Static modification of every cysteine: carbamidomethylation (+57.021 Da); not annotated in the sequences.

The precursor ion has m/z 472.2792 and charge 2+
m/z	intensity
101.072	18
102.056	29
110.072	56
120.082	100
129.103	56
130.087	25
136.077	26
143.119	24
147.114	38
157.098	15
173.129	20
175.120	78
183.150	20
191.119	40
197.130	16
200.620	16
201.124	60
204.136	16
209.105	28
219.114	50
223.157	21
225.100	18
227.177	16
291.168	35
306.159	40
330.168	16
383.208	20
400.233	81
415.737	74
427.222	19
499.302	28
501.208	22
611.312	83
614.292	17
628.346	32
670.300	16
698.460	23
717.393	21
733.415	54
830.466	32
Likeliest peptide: IPSELISGK
Match probability: 99%
Molecular formula: C42H74N10O14; Precursor error: +5.6 ppm; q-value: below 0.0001; From protein: Conserved oligomeric Golgi complex subunit 4 (COG4, Q59T37); Stretches of unproven order: S3-E4
Fragment assignments:
ion	m/z
imm(E)	102.056
y_1-H2O+	129.103
y_1-NH3+	130.087
y_1+	147.114
a_2+	183.150
y_2+	204.136
y_3+	291.168
internal SEL	330.168
y_8++	415.737
b_4+	427.222
y_7+	733.415
y_8+	830.466

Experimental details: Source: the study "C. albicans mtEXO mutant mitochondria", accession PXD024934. Sample source (organism): Candida albicans. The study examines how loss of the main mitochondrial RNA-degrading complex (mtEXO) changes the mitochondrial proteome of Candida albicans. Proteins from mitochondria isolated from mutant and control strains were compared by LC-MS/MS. The sample: material: isolated mitochondria; extract: FASP trypsin digest. Cleaved with trypsin. MS2 spectra: HCD, acquired on LTQ Orbitrap Elite.